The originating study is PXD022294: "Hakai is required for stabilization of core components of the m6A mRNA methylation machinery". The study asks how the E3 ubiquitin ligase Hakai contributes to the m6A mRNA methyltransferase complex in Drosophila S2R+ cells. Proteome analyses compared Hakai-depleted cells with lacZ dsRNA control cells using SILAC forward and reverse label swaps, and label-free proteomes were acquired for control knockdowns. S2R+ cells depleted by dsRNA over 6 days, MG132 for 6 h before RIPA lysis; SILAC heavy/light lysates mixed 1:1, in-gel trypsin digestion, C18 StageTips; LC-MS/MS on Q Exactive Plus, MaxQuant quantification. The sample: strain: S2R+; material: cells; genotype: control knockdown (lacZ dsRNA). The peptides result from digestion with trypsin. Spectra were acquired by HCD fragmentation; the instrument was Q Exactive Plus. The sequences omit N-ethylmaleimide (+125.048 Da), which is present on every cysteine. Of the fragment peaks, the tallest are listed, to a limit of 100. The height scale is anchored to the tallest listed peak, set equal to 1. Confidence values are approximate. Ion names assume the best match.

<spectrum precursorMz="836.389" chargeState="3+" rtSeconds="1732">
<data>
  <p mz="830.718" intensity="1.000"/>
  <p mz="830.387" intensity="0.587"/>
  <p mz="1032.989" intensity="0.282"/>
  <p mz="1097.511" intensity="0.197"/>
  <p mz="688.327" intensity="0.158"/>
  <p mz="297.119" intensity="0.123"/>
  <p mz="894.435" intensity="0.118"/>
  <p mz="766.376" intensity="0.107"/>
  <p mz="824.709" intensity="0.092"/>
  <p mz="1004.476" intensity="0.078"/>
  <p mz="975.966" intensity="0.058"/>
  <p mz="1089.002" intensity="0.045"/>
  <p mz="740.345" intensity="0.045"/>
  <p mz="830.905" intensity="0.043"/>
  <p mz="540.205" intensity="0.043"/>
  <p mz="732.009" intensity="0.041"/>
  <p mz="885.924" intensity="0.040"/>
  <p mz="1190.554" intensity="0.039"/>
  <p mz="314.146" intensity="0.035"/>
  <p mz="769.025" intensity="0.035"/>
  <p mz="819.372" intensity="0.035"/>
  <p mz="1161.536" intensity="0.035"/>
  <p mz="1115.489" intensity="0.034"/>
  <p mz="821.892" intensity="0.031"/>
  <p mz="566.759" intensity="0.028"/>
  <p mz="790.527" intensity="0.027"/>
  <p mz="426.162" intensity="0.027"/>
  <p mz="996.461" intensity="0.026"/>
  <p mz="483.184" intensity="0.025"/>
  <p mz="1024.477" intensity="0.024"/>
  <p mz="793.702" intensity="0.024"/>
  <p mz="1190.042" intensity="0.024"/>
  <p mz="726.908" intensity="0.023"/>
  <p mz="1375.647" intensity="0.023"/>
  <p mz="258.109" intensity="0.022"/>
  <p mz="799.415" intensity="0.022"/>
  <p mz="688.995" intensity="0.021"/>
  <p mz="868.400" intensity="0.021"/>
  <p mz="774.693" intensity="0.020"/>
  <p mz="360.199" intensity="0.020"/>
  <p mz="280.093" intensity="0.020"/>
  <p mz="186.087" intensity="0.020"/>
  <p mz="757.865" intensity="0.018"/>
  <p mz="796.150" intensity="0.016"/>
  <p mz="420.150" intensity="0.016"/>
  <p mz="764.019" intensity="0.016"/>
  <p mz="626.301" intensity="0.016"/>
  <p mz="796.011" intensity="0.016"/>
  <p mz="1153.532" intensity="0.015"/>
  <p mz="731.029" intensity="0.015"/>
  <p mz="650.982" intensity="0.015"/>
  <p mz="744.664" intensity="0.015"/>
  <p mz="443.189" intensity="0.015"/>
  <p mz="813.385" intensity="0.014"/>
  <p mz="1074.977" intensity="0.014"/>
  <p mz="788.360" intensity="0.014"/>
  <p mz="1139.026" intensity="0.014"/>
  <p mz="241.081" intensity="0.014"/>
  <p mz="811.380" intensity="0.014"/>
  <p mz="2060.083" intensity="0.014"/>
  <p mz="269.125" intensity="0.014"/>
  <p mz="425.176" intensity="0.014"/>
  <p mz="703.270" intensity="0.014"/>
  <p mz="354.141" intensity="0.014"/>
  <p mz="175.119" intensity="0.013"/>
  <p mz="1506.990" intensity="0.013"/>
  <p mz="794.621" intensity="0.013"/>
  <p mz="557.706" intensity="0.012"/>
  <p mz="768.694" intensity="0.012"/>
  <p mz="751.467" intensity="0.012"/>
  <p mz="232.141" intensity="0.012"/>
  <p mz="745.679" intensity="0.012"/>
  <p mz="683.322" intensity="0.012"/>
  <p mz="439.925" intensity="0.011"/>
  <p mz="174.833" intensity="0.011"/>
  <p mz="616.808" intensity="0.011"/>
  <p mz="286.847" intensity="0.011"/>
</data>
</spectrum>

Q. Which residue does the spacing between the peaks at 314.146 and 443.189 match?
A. That is a gap of 129.043, so it matches glutamate (E) (residue mass 129.043).

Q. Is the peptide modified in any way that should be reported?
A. Nope.

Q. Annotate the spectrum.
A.
m/z 175.119: y1 +R
m/z 232.141: y2 +G
m/z 360.199: y3 +Q
m/z 626.301: y5 +HE
m/z 683.322: y6 +G
m/z 740.345: y7 +G
m/z 868.400: y8 +Q
m/z 996.461: y9 +Q
m/z 1375.647: y13
m/z 688.327: y13++
m/z 766.376: y14++ +R
m/z 894.435: y16++ +QQ
m/z 975.966: y17++ +Y
m/z 1004.476: y18++ +G
m/z 1032.989: y19++ +G
m/z 1097.511: y20++ +E
m/z 732.009: y20+++
m/z 1161.536: y21++ +Q
m/z 774.693: y21+++
m/z 1190.042: y22++ +G
m/z 793.702: y22+++
m/z 186.087: b2 +QG
m/z 314.146: b3 +Q
m/z 443.189: b4 +E
m/z 566.759: b10++
m/z 757.865: y14-NH3++
m/z 821.892: y15-NH3++
m/z 885.924: y16-NH3++
m/z 1024.477: y19-NH3++
m/z 1089.002: y20-NH3++
m/z 297.119: b3-NH3
m/z 425.176: b4-H2O
m/z 426.162: b4-NH3
m/z 483.184: b5-NH3
m/z 540.205: b6-NH3
m/z 703.270: b7-NH3
m/z 1115.489: b10-NH3
m/z 811.380: b15-H2O++
m/z 830.387: prec-H2O+++
m/z 830.718: prec-NH3+++
m/z 258.109: QE internal
m/z 1190.554: y22++ isotope

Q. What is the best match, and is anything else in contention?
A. QGQEGGYQQRPPGQQQGGHEQGR
How sure: 0.99